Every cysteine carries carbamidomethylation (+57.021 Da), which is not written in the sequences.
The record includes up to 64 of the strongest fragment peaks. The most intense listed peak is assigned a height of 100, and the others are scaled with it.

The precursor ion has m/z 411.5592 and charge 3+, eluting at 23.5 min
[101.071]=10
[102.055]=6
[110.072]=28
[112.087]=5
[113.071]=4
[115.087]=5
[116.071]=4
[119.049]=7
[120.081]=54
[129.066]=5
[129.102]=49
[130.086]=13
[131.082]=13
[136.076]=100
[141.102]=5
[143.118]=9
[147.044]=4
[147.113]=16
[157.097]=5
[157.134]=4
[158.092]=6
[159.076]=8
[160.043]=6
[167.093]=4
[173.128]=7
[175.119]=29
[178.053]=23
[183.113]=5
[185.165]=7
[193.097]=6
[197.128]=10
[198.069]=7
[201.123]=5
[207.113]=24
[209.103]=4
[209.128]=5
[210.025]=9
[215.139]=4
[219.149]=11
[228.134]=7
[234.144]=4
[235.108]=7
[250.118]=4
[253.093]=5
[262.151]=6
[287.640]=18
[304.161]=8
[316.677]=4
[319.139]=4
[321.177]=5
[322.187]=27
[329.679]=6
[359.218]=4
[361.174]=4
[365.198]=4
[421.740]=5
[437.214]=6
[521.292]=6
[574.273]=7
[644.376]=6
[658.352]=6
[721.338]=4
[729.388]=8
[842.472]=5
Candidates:
#1 YAGVIAHTVSSK: 99%
Modified residues: none
Calculated mass: 1231.6561 Da
Share of listed intensity explained: 46%
Cleavages seen: 8 of 11
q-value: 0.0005
Measured neutral mass: 1231.656 Da
Order taken from the database: Y1-A2, G3-V4, T8-V9
Labelled peaks: 110.072 is immonium H, 129.102 is y1-H2O, 130.086 is y1-NH3, 136.076 is immonium Y, 147.113 is y1, 207.113 is a2, 228.134 is internal AGV, 234.144 is y2, 235.108 is b2, 321.177 is y3, 322.187 is internal IAH, 329.679 is y6++, 365.198 is y7++, 421.740 is y8++, 521.292 is y5, 658.352 is y6, 729.388 is y7, 842.472 is y8

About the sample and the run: In terms of species, the sample is from Macrostomum lignano. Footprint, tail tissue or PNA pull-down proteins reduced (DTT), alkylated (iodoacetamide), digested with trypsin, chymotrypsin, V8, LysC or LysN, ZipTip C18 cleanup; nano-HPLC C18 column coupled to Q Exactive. The protein sample was treated with trypsin for digestion. Mass spectrometer: Q Exactive. Fragmentation method: HCD.